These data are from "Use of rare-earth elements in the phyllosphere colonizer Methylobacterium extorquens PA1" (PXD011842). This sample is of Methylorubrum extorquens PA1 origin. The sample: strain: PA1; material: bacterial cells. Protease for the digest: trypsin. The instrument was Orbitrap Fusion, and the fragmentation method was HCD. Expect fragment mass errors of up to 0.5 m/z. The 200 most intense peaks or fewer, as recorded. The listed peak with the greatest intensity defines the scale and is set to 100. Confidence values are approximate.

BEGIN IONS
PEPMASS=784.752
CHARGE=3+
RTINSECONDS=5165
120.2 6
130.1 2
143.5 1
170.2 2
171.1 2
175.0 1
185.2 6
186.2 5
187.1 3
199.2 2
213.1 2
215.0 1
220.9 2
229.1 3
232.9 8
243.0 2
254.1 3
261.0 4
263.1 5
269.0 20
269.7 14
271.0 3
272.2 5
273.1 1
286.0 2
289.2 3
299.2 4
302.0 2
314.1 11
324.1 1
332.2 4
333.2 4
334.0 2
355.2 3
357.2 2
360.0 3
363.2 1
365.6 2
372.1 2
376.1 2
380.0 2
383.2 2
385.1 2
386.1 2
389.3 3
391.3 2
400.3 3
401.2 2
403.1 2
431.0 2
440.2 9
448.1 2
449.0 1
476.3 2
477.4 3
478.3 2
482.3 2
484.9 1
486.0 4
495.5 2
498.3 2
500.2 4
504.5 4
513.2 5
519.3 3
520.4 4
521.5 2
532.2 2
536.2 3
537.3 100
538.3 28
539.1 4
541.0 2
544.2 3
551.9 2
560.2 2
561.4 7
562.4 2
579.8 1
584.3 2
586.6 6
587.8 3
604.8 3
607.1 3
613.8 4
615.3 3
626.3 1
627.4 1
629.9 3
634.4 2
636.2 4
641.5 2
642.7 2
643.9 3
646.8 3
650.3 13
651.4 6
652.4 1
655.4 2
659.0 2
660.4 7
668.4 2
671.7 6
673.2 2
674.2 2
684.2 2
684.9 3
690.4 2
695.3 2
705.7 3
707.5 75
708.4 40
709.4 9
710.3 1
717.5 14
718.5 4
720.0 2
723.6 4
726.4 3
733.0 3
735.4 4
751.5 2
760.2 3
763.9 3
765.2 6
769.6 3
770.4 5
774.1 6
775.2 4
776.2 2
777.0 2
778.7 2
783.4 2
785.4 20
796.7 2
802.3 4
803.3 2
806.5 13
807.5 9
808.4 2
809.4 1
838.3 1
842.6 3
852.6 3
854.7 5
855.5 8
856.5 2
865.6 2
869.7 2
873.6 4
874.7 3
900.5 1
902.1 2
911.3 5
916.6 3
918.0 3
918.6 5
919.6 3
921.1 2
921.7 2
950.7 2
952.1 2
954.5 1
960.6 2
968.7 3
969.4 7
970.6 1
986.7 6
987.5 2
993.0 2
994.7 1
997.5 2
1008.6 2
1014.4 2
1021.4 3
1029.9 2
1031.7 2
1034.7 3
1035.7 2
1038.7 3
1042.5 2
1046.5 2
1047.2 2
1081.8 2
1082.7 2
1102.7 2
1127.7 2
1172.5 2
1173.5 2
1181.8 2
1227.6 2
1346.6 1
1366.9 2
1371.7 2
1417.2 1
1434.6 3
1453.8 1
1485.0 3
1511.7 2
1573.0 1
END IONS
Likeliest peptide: EMAADNKLLGQFDLVGIPPAPR
ID confidence: 0.99
Modified residues: none
Elemental formula: C105H170N28O31S
Monoisotopic mass: 2351.2308 Da
Protein: Chaperone protein DnaK (dnaK, A9W6R7)
Annotated peaks: imm(F) = 120.2, a2 = 232.9, y5++ = 269.0, y2 = 272.2, b3-H2O = 314.1, b3 = 332.2, y4 = 440.2, y5 = 537.3, y5 isotope = 538.3, y6 = 650.3, y6 isotope = 651.4, y7 = 707.5, y7 isotope = 708.4, b13++ = 717.5, y8 = 806.5, b8-H2O = 855.5, b8-H2O isotope = 856.5, y10 = 1034.7, y10 isotope = 1035.7